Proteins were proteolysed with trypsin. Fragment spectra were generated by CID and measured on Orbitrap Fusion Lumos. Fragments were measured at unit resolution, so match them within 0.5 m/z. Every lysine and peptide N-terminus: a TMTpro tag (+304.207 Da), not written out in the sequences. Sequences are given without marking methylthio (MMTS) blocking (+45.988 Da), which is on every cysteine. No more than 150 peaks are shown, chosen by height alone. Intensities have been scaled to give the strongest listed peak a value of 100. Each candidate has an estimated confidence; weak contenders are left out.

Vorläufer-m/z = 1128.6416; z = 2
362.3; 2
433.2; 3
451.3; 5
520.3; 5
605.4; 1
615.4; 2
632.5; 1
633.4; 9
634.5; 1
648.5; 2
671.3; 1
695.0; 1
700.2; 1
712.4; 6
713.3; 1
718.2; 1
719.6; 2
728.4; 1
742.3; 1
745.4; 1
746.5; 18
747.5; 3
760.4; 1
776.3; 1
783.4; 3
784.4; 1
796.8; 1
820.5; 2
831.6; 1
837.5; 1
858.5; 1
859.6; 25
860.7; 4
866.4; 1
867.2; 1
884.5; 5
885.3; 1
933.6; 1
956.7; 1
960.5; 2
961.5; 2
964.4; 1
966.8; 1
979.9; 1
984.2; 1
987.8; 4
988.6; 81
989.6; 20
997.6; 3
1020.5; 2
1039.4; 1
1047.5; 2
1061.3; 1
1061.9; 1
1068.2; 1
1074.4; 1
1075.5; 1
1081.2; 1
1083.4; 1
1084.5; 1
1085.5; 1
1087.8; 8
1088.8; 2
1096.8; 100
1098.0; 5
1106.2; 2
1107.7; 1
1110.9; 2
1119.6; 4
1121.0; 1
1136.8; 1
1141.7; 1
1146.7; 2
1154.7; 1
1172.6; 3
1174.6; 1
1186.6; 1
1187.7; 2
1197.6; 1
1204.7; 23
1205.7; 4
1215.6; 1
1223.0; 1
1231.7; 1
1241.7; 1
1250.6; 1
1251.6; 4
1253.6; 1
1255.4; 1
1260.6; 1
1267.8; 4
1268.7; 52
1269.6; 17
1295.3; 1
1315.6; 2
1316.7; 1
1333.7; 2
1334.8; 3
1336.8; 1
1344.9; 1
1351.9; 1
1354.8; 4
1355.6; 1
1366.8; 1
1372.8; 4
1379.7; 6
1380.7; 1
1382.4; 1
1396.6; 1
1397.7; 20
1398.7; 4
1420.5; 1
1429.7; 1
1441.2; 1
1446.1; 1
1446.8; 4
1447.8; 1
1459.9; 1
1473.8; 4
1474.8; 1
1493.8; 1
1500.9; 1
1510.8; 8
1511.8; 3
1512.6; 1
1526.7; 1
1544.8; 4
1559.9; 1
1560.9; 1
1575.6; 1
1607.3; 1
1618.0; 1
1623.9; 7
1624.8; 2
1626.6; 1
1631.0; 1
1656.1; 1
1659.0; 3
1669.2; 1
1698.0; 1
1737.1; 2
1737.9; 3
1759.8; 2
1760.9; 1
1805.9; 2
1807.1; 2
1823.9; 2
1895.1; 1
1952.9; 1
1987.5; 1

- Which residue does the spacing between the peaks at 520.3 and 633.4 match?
  The residue mass of leucine or isoleucine (L/I) is 113.1, which matches the gap of 113.1.

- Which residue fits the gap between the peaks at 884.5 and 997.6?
  They sit 113.1 apart, and that matches leucine or isoleucine (L/I) (residue mass 113.1).

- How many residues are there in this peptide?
  It contains 16 residues.

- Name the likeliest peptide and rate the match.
  GASLLLEPSSLTANM(ox)K
Estimated confidence: 99%

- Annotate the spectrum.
  m/z 451.3: y1
m/z 712.4: y3
m/z 783.4: y4
m/z 884.5: y5
m/z 997.6: y6
m/z 1268.7: y9
m/z 1397.7: y10
m/z 1510.8: y11
m/z 1623.9: y12
m/z 1823.9: y14
m/z 520.3: b3
m/z 633.4: b4
m/z 746.5: b5
m/z 859.6: b6
m/z 988.6: b7
m/z 1172.6: b9
m/z 1372.8: b11
m/z 1473.8: b12
m/z 1544.8: b13
m/z 1659.0: b14
m/z 1251.6: y9-NH3
m/z 1379.7: y10-H2O
m/z 615.4: b4-H2O
m/z 1354.8: b11-H2O
m/z 960.5: a7
m/z 1119.6: precursor-H2O++
m/z 634.5: b4 13C
m/z 713.3: y3 13C
m/z 747.5: b5 13C
m/z 784.4: y4 13C
m/z 860.7: b6 13C
m/z 885.3: y5 13C
m/z 989.6: b7 13C
m/z 1269.6: y9 13C
m/z 1355.6: b11-H2O 13C
m/z 1398.7: y10 13C
m/z 1474.8: b12 13C
m/z 1511.8: y11 13C
m/z 1624.8: y12 13C